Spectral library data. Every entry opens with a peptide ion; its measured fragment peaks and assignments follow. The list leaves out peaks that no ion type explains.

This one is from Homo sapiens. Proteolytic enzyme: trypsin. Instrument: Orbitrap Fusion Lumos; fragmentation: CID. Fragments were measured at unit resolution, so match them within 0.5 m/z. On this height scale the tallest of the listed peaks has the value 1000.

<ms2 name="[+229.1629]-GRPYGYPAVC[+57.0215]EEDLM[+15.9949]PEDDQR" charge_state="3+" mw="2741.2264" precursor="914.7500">
<mzs>303.23 418.26 533.30 546.54 596.10 662.32 676.18 759.40 805.28 862.83 888.49 906.42 923.65 992.87 1019.51 1134.57 1135.52 1163.51 1190.74 1220.56 1552.65</mzs>
<intensities>160 50 41 52 97 35 66 303 160 1000 40 55 41 428 127 39 24 202 41 92 30</intensities>
<label>"y2" "y3" "y4" "b8^2" "b9^2" "y5" "b10^2" "y6" "b12^2" "b13^2" "y7-H2O" "y7" "b6" "b15^2" "y8" "y9" "y9 iso1" "b18^2" "b9" "b19^2" "y12"</label>
</ms2>
Confidence: 0.99

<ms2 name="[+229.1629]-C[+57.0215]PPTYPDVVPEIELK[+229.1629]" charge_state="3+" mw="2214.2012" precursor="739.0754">
<mzs>376.33 377.31 390.28 469.30 479.62 489.46 490.44 529.12 580.58 618.47 619.50 630.23 684.53 731.53 732.55 799.86 848.46 849.46 860.65 920.48 939.72 957.66 1056.78 1057.71 1060.60 1159.64 1258.75</mzs>
<intensities>247 38 20 115 933 174 37 93 755 201 74 1000 56 63 25 253 192 102 21 45 28 616 29 22 22 58 372</intensities>
<label>"y1" "y1 iso1" "b1" "b2-H2O" "y6^2" "y2" "y2 iso1" "y7^2" "b8^2" "y3" "y3 iso1" "b9^2" "y10^2" "y4" "y4 iso1" "b12^2" "b5" "b5 iso1" "y5" "b14^2" "y6-H2O" "y6" "y7" "y7 iso1" "b7" "b8" "b9"</label>
</ms2>
Confidence: 0.99

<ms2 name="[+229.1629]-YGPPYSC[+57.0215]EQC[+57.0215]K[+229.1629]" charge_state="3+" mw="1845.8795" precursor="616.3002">
<mzs>268.71 332.73 376.30 377.24 393.33 397.33 404.22 447.64 450.32 477.37 512.03 518.89 520.87 527.85 536.40 537.45 547.41 583.38 592.27 647.42 656.40 664.49 665.46 736.43 776.41 793.52 807.49 808.51 894.50 895.48 953.46 1054.60 1183.60</mzs>
<intensities>80 132 713 99 58 69 101 315 108 274 149 143 321 43 1000 69 90 138 258 189 201 522 45 734 50 138 653 66 442 80 45 208 122</intensities>
<label>"y2^2" "y3^2" "y1" "y1 iso1" "b1" "y4^2" "b5^2" "b6^2" "b2" "y5^2" "y6-H2O^2" "b7-H2O^2" "y6^2" "b7^2" "y2" "y2 iso1" "b3" "b8-H2O^2" "b8^2" "y3-NH3 or b9-H2O^2" "b9^2" "y3" "y3 iso1" "b10^2" "y4-NH3" "y4" "b5" "b5 iso1" "b6" "b6 iso1" "y5" "b7" "b8"</label>
</ms2>
Confidence: 0.99

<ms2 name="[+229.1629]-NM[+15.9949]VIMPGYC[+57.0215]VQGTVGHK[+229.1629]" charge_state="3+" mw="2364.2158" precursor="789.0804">
<mzs>376.30 377.29 513.38 570.46 571.40 576.50 669.48 703.42 704.39 757.56 766.39 770.53 827.57 828.55 834.51 835.53 955.55 956.59 1151.64 1152.63</mzs>
<intensities>458 130 276 652 207 207 250 388 212 546 274 252 366 218 1000 634 205 159 154 116</intensities>
<label>"y1" "y1 iso1" "y2" "y3" "y3 iso1" "b8^2" "y4" "b4" "b4 iso1" "y12-H2O^2" "y12^2" "y5" "y6" "y6 iso1" "b5" "b5 iso1" "y7" "y7 iso1" "b8" "b8 iso1"</label>
</ms2>
Confidence: 0.95

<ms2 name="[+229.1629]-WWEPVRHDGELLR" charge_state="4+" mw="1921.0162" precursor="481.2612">
<mzs>398.05 401.35 416.28 530.40 547.93 587.39 596.53 602.37 603.38 611.00 660.82 731.45 732.37</mzs>
<intensities>386 56 32 22 36 94 1000 246 37 42 30 128 21</intensities>
<label>"y10^3" "y3" "b1" "y4" "y9^2" "y5" "y10^2" "b2" "b2 iso1" "b7^2" "y11^2" "b3" "b3 iso1"</label>
</ms2>
Confidence: 0.99